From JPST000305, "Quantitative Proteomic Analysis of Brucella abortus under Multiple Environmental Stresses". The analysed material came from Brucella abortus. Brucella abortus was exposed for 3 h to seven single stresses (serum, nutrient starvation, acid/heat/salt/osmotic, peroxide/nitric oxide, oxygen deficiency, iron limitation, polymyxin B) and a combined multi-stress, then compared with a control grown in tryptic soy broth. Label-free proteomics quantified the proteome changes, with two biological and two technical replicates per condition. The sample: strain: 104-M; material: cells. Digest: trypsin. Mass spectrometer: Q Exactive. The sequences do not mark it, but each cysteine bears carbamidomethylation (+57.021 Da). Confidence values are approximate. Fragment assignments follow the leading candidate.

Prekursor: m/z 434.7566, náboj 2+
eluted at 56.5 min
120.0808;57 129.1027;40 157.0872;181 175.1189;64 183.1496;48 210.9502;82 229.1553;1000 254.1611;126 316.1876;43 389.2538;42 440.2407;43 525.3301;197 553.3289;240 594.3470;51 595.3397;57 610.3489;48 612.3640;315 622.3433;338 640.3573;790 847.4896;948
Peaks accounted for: y2 (229.1553), b5 (640.3573), b5-18 (622.3433), a5 (612.3640), b4 (553.3289), a4 (525.3301), b2 (254.1611), b3 (440.2407), y3 (316.1876)
Proposed peptides: {"RPWLSPL": "95%"}
Mods: none; Formula: C42H65N11O9; Monoisotopic mass: 867.4967 Da; Error: +2.3 ppm; Matched intensity: 66%; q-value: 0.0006; Source protein: ABC transporter, permease protein (BruAb1_0007, Q57G04); Protein positions: 15-21; Protein's organism: Brucella abortus; Observed mass: 867.499 Da